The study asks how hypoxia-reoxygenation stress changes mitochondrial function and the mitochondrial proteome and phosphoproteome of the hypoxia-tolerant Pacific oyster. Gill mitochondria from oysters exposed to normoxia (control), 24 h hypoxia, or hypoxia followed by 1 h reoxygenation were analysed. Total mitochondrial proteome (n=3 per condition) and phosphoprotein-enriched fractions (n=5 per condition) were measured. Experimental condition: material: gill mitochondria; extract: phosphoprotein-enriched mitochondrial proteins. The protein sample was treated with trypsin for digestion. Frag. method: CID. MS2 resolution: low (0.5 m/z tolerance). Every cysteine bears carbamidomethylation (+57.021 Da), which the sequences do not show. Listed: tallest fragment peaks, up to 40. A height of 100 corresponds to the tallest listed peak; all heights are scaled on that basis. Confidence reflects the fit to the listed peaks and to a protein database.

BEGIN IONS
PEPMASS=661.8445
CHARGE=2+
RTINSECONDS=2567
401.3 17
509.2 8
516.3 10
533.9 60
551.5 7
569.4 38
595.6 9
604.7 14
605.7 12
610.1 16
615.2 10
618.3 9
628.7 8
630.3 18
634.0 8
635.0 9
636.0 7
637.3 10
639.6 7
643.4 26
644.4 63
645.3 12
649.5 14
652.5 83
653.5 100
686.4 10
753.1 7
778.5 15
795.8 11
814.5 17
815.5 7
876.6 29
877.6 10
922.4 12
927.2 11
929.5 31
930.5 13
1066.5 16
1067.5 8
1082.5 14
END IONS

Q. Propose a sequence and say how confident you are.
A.
* NAAHDQAVDIIR [confident, 99%]

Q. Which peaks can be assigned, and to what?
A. {"401.3": "y_3", "509.2": "b_5", "516.3": "y_4", "533.9": "y_9^2+", "569.4": "y_10^2+", "615.2": "y_5", "637.3": "b_6", "652.5": "parent-H2O^2+", "686.4": "y_6", "814.5": "y_7", "815.5": "y_7 iso1", "922.4": "b_9", "929.5": "y_8", "930.5": "y_8 iso1", "1066.5": "y_9", "1067.5": "y_9 iso1"}

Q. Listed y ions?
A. y3, y4, y5, y6, y7, y8, y9 and y10.